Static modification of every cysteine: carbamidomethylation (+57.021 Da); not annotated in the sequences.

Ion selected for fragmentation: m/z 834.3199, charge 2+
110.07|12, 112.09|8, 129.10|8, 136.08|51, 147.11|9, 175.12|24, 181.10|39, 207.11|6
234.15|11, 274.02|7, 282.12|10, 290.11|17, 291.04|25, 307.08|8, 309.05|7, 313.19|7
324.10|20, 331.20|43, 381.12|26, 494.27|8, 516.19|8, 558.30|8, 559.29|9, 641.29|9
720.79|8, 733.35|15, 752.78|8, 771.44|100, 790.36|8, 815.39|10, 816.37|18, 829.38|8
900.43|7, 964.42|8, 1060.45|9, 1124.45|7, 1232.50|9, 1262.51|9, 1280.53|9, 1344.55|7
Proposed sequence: YCGYCGHEM(+15.99)YPSK (near certain)
Explained intensity: 42%
Neutral mass: 1666.625 Da
Residues whose order the peaks leave open: G6-E8
Assigned peaks: 110.07: imm(H), 129.10: y1-H2O, 136.08: imm(Y), 147.11: y1, 234.15: y2, 313.19: y3-H2O, 324.10: b2, 331.20: y3, 381.12: b3, 494.27: y4, 641.29: y5, 720.79: y12-CH4SO^2+, 752.78: y12^2+, 964.42: y8, 1060.45: y9-CH4SO, 1124.45: y9, 1280.53: y11-CH4SO, 1344.55: y11

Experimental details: Peptides were generated by digestion with trypsin. MS2 spectra: HCD, acquired on Q Exactive HF.